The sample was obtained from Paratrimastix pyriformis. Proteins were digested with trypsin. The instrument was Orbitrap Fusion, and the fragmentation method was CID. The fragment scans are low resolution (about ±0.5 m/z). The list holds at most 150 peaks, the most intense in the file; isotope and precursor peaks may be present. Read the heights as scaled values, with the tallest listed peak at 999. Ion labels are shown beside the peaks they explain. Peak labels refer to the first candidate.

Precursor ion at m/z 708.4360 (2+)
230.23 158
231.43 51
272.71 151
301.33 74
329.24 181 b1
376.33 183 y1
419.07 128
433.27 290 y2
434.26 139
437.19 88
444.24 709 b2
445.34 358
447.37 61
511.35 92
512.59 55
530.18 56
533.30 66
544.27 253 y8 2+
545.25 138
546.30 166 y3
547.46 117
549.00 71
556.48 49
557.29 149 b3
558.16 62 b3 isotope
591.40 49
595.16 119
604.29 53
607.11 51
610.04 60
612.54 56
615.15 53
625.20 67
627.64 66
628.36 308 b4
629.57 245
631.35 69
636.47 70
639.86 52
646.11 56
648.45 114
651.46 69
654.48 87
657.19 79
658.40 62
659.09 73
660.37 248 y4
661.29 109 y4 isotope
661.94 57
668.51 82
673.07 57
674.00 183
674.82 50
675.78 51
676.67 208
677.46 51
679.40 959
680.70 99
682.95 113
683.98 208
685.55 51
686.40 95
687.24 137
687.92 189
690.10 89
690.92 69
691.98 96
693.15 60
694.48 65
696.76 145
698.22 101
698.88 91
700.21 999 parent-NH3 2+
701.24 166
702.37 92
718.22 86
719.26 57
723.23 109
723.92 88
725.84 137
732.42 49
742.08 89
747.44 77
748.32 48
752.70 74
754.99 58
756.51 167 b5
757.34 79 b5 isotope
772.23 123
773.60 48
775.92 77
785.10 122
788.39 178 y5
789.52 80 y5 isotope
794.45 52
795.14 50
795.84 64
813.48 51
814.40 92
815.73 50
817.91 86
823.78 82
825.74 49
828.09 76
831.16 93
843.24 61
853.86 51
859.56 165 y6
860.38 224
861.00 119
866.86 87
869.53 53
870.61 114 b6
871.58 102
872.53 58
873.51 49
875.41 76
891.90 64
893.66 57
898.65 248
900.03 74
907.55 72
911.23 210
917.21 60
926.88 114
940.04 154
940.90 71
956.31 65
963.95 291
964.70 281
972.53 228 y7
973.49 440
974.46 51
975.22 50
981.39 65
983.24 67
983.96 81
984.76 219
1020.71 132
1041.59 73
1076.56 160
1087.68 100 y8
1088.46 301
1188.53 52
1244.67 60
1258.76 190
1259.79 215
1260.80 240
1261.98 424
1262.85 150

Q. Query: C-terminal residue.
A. The residue is lysine (K).

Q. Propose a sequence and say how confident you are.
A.
#1 (tmt)-VDIAQNLGK(tmt) (prob. 0.99)